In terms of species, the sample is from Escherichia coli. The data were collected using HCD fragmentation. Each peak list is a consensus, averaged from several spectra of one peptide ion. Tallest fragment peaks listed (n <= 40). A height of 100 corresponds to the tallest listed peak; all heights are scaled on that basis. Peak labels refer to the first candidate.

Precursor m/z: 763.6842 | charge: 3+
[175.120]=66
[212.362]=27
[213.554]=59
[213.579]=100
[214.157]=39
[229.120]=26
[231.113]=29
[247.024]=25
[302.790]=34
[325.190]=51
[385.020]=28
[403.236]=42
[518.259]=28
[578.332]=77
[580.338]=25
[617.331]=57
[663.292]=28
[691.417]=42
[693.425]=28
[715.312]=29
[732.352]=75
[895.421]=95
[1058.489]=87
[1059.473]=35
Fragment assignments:
| m/z | ion |
|---|---|
| 175.120 | y1 +R |
| 403.236 | y3 +LD |
| 518.259 | y4 +D |
| 617.331 | y5 +V |
| 732.352 | y6 +D |
| 895.421 | y7 +Y |
| 1058.489 | y8 +Y |
| 229.120 | int(ID) |
Peptide matches:
* [+100.0160]-M[+15.9949]AIGPVIDNGFYYDVDLDR - 90%
PTMs: succinylation on the N-terminus and oxidation on M1 | Chemical formula: C102H149N23O35S | Monoisotopic mass: 2288.0307 Da | Share of listed intensity explained: 42% | Protein: Threonine--tRNA ligase (thrS, P0A8M3) | Location: 92-110 | Protein's organism: Escherichia coli